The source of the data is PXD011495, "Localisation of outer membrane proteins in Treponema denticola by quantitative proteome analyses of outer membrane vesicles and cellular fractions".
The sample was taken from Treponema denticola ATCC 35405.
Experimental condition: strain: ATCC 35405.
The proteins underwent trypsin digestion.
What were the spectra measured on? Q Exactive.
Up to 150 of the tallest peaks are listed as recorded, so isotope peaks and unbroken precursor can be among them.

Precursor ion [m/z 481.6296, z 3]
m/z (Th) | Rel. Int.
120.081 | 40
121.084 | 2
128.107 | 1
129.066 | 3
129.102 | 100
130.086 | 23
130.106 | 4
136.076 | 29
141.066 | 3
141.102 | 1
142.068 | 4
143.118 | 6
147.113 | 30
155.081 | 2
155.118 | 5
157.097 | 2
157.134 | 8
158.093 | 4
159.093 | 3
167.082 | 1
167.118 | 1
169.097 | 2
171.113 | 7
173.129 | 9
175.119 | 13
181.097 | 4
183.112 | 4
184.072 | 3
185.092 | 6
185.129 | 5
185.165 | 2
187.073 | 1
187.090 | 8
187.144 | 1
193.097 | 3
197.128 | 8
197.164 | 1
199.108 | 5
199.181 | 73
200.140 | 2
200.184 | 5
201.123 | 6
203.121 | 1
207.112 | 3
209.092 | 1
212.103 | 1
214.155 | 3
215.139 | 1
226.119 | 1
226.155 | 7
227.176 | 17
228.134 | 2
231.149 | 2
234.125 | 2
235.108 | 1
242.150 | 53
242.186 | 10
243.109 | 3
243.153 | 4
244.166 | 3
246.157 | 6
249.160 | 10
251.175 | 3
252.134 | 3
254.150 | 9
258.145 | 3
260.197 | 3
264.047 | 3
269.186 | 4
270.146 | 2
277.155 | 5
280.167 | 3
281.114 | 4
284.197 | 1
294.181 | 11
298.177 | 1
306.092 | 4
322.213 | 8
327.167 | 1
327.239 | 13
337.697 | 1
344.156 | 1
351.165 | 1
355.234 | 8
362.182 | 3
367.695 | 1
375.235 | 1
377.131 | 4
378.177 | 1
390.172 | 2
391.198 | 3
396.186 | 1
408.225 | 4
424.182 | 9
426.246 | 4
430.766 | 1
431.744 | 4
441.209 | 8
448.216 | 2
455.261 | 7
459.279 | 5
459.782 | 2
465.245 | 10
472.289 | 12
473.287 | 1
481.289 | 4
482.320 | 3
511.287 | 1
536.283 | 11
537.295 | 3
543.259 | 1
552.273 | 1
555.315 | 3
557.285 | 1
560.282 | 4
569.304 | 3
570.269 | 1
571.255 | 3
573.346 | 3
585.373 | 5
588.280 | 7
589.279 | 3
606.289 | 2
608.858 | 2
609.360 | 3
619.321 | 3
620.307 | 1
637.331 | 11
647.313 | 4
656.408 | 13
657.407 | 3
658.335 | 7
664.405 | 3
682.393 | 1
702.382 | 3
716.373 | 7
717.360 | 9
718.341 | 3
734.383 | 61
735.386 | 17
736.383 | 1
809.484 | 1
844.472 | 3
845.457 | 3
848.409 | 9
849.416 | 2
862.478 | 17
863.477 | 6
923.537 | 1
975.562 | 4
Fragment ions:
147.113 → y1+
294.181 → y2+
408.225 → y3+
465.245 → y4+
536.283 → y5+
637.331 → y6+
734.383 → y7+
367.695 → y7++
862.478 → y8+
431.744 → y8++
975.562 → y9+
608.858 → y12++
227.176 → b2+
355.234 → b4+
129.102 → y1-H2O+
130.086 → y1-NH3+
277.155 → y2-NH3+
391.198 → y3-NH3+
448.216 → y4-NH3+
619.321 → y6-H2O+
620.307 → y6-NH3+
716.373 → y7-H2O+
717.360 → y7-NH3+
844.472 → y8-H2O+
845.457 → y8-NH3+
199.181 → a2+
327.239 → a4+
129.066 → int. AG
143.118 → int. GL-CO
157.134 → int. IA-CO
171.113 → int. GL
181.097 → int. PT-H2O
185.129 → int. IA
199.108 → int. PT
226.155 → int. KP
242.150 → int. IAG
242.186 → int. IK
243.109 → int. AGN
252.134 → int. PTA-H2O
270.146 → int. PTA
284.197 → int. GLI
327.167 → int. PTAG
344.156 → int. TAGN
441.209 → int. PTAGN
588.280 → int. PTAGNF
120.081 → F immonium
121.084 → F immonium isotope
130.106 → y1-H2O+ isotope
200.184 → a2+ isotope
243.153 → int. IAG isotope
589.279 → int. PTAGNF isotope
609.360 → y12++ isotope
735.386 → y7+ isotope
736.383 → y7+ 2nd isotope
863.477 → y8+ isotope
Best match: IIAGLIKPTAGNFK, 0.99
Elemental formula: C68H115N17O17 | Precursor mass error: +0.9 ppm | Cleavages seen: 11 of 13 | Protein's organism: Treponema denticola | Residues whose order the peaks leave open: A3-G4